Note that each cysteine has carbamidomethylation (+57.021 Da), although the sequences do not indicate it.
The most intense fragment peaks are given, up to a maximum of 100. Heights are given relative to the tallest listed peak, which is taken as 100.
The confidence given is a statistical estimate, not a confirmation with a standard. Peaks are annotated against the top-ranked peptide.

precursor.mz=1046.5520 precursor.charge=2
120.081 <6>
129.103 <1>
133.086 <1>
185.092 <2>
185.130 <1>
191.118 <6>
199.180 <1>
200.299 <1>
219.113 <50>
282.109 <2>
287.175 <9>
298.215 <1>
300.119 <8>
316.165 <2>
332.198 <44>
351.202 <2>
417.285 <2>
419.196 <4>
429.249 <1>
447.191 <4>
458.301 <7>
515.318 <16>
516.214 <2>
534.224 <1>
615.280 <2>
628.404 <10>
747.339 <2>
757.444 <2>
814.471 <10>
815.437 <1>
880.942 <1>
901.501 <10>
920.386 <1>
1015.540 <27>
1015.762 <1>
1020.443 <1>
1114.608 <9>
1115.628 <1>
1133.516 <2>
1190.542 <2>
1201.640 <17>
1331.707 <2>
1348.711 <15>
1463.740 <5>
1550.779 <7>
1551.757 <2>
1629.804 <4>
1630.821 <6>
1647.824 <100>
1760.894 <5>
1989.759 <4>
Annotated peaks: 458.30 y4 | 515.32 y5 | 628.40 y6 | 757.44 y7 | 814.47 y8 | 901.50 y9 | 1015.54 y10 | 1114.61 y11 | 1201.64 y12 | 1348.71 y13 | 1463.74 y14 | 1550.78 y15 | 1647.82 y16 | 1760.89 y17 | 880.94 y17^2 | 219.11 b2 | 332.20 b3 | 129.10 y1-H2O | 1331.71 y13-NH3 | 1629.80 y16-H2O | 1630.82 y16-NH3 | 191.12 a2 | 185.09 PS internal | 185.13 AI internal | 282.11 PSD-H2O internal | 298.22 AIL internal | 300.12 PSD internal | 447.19 PSDF internal | 534.22 PSDFS internal | 120.08 immonium F
Peptide call: FAILPSDFSVNSGELGPTLK (prob. 99%)
Modified residues: none | Share of listed intensity explained: 89% | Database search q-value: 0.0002 | Source protein: long-chain-fatty-acid--CoA ligase (LOC113496566, A0A7E5VTF5) | Precursor neutral mass: 2091.089 Da

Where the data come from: Species in the dataset: Spodoptera frugiperda and Trichoplusia ni. Digested with trypsin. Fragment peaks have been charge-reduced to 1+ wherever their charge could be determined.